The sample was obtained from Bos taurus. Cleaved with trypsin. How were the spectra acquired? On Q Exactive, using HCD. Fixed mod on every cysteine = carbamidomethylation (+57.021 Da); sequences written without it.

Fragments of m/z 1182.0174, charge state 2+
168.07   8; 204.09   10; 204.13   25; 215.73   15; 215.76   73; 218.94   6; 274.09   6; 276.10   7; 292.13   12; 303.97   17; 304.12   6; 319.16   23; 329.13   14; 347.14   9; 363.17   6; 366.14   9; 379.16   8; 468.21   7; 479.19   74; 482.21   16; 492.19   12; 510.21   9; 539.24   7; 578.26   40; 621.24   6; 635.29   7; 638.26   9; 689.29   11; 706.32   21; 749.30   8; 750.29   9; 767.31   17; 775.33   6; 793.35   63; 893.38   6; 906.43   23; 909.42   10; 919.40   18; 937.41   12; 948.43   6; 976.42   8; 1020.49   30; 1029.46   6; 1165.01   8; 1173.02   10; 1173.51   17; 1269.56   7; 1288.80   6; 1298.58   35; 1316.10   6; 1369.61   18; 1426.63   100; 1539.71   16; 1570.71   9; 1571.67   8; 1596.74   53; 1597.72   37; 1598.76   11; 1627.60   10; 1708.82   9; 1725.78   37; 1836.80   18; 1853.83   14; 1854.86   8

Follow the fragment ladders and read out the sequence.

The precursor m/z of 1182.0174 at charge 2+ translates to a neutral mass of 2362.020 Da.

y series, reading in from the C-terminus, initial value water plus a proton (19.018):
y2 204.13: +185.11 = possibly G + K
y3 319.16: +115.03 = D
y4 479.19: +160.03 = C(+57.02)
y5 578.26: +99.07 = V
y6 706.32: +128.06 = Q
y7 793.35: +87.03 = S
y8 906.43: +113.08 = L/I
y9 1020.49: +114.06 = N
y11 1298.58: +278.09 = possibly D + Y, or F + M, or M + M(+15.99)
y12 1369.61: +71.03 = A
y13 1426.63: +57.02 = G
y14 1539.71: +113.08 = L/I
y15 1596.74: +57.03 = G
y16 1725.78: +129.04 = E
y17 1853.83: +128.05 = Q
Going from the last y ion to the whole peptide (MH+): 509.20 = an unresolved gap

Reading from the N-terminal end, the b series starts at a proton (1.007):
b? 276.10: +275.09 = possibly M(+15.99) + Q
b? 347.14: +71.04 = A
b? 510.21: +163.07 = Y
b? 638.26: +128.05 = Q
b? 767.31: +129.05 = E
b? 937.41: +170.10 = possibly A + V, or G + L/I

So far the sequence reads [275.09]AYQEGLGA[278.09]NLSQVCD[185.11], with masses in place of the unread parts. Mass does not tell L from I, so L stands for either.

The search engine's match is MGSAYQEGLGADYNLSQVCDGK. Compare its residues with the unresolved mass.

MGS weighs 275.094, for the gap of 275.09.
DY weighs 278.090, for the gap of 278.09.
GK weighs 185.116, for the gap of 185.11.
The peptide's calculated mass is 2362.021 Da.

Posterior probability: 99%
Peak assignments: 204.13 y2; 319.16 y3; 479.19 y4; 578.26 y5; 706.32 y6; 793.35 y7; 906.43 y8; 1020.49 y9; 1298.58 y11; 1369.61 y12; 1426.63 y13; 1539.71 y14; 1596.74 y15; 1725.78 y16; 1853.83 y17; 276.10 b3; 347.14 b4; 510.21 b5; 638.26 b6; 767.31 b7; 937.41 b9; 1570.71 b15; 689.29 y6-NH3; 775.33 y7-H2O; 1836.80 y17-NH3; 329.13 b4-H2O; 492.19 b5-H2O; 621.24 b6-NH3; 749.30 b7-H2O; 919.40 b9-H2O; 976.42 b10-H2O; 482.21 a5; 1173.02 parent-H2O^2; 1173.51 parent-NH3^2; 292.13 internal YQ; 363.17 internal AYQ